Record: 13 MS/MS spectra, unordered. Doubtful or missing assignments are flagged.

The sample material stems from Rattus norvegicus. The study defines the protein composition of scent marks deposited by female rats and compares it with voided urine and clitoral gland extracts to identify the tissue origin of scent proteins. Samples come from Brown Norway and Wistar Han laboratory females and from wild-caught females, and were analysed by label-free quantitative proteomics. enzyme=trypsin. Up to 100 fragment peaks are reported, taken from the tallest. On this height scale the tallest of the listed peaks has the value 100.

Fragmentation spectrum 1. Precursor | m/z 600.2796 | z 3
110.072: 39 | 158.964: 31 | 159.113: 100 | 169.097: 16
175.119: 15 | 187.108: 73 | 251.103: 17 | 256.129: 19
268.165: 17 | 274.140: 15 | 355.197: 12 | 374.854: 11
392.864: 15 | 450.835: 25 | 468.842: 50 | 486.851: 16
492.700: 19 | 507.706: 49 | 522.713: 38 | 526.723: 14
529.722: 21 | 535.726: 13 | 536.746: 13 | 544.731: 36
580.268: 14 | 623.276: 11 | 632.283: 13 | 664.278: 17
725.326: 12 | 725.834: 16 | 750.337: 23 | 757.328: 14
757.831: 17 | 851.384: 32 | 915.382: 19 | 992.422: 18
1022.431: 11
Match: VSVSVSTSHTSM(ox)SGSSSR 90%
Bonds covered: 8 of 17; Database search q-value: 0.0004; Observed mass: 1797.817 Da; Order not shown by the fragments: V1-S2, S4-V5, S6-S8, T10-M12, S13-S15
Peaks accounted for:
175.119,y1
580.268,y6
915.382,y9
526.723,y10++
664.278,y13++
757.328,y15++
187.108,b2
725.834,b15++
750.337,y8-CH4SO
851.384,y9-CH4SO
632.283,y13-CH4SO++
725.326,y15-CH4SO++
169.097,b2-H2O
268.165,b3-H2O
355.197,b4-H2O
159.113,a2
256.129,internal-SVS-H2O
274.140,internal-SVS
110.072,immonium H
757.831,y15++ iso1

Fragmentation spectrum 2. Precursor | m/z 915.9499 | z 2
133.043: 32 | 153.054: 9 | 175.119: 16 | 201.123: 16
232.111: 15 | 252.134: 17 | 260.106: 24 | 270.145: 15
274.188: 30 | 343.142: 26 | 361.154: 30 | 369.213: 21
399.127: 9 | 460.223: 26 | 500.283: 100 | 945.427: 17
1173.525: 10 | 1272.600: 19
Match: VTC(cam)VVVDISQ(deam)NDPEVR 55%; or VTC(cam)VVVDISQN(deam)DPEVR 40%
The fragments leave the site open.
Observed mass: 1829.885 Da
Peaks accounted for (best match):
175.119,y1
274.188,y2
500.283,y4
945.427,y8
1272.600,y11
201.123,b2
361.154,b3
460.223,b4
343.142,b3-H2O
232.111,internal-C(cam)V-CO
260.106,internal-C(cam)V
133.043,immonium C(cam)

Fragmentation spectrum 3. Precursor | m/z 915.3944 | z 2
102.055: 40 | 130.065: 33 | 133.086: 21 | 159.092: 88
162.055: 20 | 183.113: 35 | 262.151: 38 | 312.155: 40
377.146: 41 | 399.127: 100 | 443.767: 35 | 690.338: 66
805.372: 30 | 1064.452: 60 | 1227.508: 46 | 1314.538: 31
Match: LSEWSYSGDDGLEESR 90%
Bonds covered: 6 of 15; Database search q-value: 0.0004; Observed mass: 1828.774 Da; Order not shown by the fragments: L1-W4, S7-D9, G11-E14, S15-R16
Peaks accounted for:
262.151,y2
690.338,y6
805.372,y7
1064.452,y10
1227.508,y11
1314.538,y12
183.113,b2-H2O
312.155,b3-H2O
102.055,immonium E
159.092,immonium W

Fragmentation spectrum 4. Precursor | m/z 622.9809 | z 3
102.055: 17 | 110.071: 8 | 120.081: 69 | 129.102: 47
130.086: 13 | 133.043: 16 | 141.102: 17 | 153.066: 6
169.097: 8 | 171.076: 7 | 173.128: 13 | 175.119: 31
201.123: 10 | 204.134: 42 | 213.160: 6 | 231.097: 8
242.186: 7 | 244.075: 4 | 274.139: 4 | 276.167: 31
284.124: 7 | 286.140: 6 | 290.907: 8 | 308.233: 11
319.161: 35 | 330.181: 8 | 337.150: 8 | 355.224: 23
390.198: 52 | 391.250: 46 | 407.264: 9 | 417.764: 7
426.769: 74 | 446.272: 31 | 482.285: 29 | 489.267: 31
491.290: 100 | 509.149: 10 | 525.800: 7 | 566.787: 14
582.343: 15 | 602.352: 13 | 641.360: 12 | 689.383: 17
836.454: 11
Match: IKENGVC(cam)TEFSLVAD(cam)K 75%; or another sequence or form 25%
Observed mass: 1865.921 Da
Peaks accounted for:
319.161,y2
390.198,y3
489.267,y4
602.352,y5
689.383,y6
836.454,y7
242.186,b2
641.360,b6
129.102,y1-H2O
130.086,y1-NH3
102.055,immonium E
120.081,immonium F
133.043,immonium C(cam)

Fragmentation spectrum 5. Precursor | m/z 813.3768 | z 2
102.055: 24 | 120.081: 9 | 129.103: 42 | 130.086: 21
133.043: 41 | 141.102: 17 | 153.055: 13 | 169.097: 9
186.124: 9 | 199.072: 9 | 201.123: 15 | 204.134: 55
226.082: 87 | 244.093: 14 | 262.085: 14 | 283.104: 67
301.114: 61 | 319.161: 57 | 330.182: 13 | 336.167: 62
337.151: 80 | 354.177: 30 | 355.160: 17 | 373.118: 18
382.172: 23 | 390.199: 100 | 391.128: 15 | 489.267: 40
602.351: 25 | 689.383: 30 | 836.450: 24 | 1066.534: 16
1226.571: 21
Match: ENGVC(cam)TEFSLVAD(cam)K 60%; or ENGVC(cam)TEFSLVADK(cam) 10%; or another sequence or form 30%
The fragments leave the site open.
Observed mass: 1624.739 Da
Peaks accounted for (best match):
319.161,y2
390.199,y3
489.267,y4
602.351,y5
689.383,y6
836.450,y7
1066.534,y9
1226.571,y10
244.093,b2
301.114,b3
129.103,y1-H2O
130.086,y1-NH3
226.082,b2-H2O
283.104,b3-H2O
382.172,b4-H2O
102.055,a1
201.123,internal-SL
262.085,internal-C(cam)T
373.118,internal-C(cam)TE-H2O
391.128,internal-C(cam)TE
120.081,immonium F
133.043,immonium C(cam)

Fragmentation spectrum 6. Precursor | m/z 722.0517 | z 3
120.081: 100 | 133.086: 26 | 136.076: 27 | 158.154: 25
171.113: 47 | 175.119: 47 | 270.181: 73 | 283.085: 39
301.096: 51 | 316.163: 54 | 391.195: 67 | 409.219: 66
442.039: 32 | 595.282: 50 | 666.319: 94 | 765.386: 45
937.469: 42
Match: LGVLFLNDNQLTAVAADSFR 90%
Bonds covered: 8 of 19; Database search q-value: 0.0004; Observed mass: 2163.133 Da; Order not shown by the fragments: L1-G2, L4-L11, T12-A13, A16-D17, S18-F19
Peaks accounted for:
175.119,y1
409.219,y3
595.282,y5
666.319,y6
765.386,y7
937.469,y9
171.113,b2
270.181,b3
120.081,immonium F

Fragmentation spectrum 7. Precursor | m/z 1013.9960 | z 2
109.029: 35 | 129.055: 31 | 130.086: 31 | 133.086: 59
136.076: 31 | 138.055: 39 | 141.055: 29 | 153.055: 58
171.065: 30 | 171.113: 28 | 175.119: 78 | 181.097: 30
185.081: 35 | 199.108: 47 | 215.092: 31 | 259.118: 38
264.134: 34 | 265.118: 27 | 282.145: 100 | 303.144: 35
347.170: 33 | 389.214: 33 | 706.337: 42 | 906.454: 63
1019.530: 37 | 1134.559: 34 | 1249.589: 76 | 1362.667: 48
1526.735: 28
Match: TTPTTYIDDITVTTDVDR 90%
Bonds covered: 8 of 17; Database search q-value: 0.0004; Observed mass: 2025.977 Da; Order not shown by the fragments: T1-Y6, T11-V12, T13-D15, V16-D17
Peaks accounted for:
175.119,y1
389.214,y3
706.337,y6
906.454,y8
1019.530,y9
1134.559,y10
1249.589,y11
1362.667,y12
282.145,b3-H2O
171.113,internal-TP-CO
181.097,internal-TP-H2O
199.108,internal-TP
265.118,internal-TY
136.076,immonium Y

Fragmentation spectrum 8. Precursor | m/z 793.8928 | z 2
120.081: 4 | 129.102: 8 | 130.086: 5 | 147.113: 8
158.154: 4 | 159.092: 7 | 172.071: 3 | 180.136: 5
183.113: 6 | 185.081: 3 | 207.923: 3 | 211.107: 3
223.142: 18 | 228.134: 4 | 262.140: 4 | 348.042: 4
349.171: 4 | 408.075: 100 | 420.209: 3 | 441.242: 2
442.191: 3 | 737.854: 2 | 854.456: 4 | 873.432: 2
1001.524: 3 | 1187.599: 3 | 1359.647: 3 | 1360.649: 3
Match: no confident match
Observed mass: 1585.771 Da

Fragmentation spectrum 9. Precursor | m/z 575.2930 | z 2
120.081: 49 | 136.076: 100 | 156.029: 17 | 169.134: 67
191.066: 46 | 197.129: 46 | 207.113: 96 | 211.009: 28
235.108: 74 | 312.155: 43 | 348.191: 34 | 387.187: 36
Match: AYLISNTPVDG 85%; or another sequence or form 15%
Bonds covered: 4 of 10; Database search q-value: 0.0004; Observed mass: 1148.571 Da; Order not shown by the fragments: A1-Y2, I4-T7, P8-V9, D10-G11
Peaks accounted for:
191.066,y2
387.187,y4
235.108,b2
348.191,b3
207.113,a2
169.134,internal-PV-CO
197.129,internal-PV
312.155,internal-PVD
136.076,immonium Y

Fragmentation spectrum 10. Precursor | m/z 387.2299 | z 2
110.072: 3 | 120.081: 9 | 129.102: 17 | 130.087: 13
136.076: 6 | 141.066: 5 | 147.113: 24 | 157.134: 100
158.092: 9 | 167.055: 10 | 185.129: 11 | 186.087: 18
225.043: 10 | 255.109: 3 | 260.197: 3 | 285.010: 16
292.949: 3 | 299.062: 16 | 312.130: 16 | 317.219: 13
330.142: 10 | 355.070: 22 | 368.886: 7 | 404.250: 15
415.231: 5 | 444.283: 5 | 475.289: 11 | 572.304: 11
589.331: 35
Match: ALNASGIK 98%
Bonds covered: 6 of 7; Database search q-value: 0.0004; Observed mass: 772.445 Da; Order not shown by the fragments: A1-L2
Peaks accounted for:
147.113,y1
260.197,y2
317.219,y3
404.250,y4
475.289,y5
589.331,y6
185.129,b2
129.102,y1-H2O
130.087,y1-NH3
572.304,y6-NH3
157.134,a2
158.092,internal-NA-CO
186.087,internal-NA
330.142,internal-NASG

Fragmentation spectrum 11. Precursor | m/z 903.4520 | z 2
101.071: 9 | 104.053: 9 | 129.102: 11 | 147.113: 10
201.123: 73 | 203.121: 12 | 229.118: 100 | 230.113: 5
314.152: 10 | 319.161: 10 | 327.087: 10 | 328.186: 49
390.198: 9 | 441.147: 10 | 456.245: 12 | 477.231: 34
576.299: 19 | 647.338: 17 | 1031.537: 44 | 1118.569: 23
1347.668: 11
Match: DIVMTQSPSSLAVSAGDK 99%
Bonds covered: 11 of 17; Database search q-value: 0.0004; Observed mass: 1804.889 Da; Order not shown by the fragments: D1-I2, T5-Q6, P8-L11, G16-D17
Peaks accounted for:
147.113,y1
319.161,y3
390.198,y4
477.231,y5
576.299,y6
647.338,y7
1031.537,y11
1118.569,y12
1347.668,y14
229.118,b2
328.186,b3
129.102,y1-H2O
201.123,a2
230.113,internal-TQ
456.245,internal-PSSLA
101.071,immonium Q
104.053,immonium M

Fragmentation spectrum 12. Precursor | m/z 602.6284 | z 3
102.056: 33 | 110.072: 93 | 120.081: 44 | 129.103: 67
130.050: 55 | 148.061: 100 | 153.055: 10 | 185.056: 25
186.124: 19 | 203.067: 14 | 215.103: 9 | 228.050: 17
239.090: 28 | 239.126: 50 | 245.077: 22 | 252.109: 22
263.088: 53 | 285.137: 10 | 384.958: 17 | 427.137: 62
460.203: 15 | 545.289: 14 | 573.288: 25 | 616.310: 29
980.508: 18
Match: KTDDIIFFHNVNVDE 90%
Bonds covered: 6 of 14; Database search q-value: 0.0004; Observed mass: 1804.863 Da; Order not shown by the fragments: K1-D4, I6-F8, H9-N10, V11-V13
Peaks accounted for:
148.061,y1
263.088,y2
460.203,b4
573.288,b5
980.508,b8
616.310,b10++
130.050,y1-H2O
245.077,y2-H2O
215.103,internal-VD
252.109,internal-HN
285.137,internal-FH
545.289,internal-IFFH
102.056,immonium E
110.072,immonium H
120.081,immonium F

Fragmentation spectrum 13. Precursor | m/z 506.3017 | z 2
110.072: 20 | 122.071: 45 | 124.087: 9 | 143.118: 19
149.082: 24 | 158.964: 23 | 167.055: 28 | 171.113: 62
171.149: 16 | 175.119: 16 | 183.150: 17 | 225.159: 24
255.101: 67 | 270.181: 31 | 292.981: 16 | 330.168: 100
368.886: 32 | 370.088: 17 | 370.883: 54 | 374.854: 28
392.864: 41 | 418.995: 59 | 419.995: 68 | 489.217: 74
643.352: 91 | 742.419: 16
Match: VAVVPISGNR 80%; or another sequence or form 20%
Observed mass: 1010.589 Da
Peaks accounted for:
175.119,y1
643.352,y6
742.419,y7
171.113,b2
270.181,b3
143.118,a2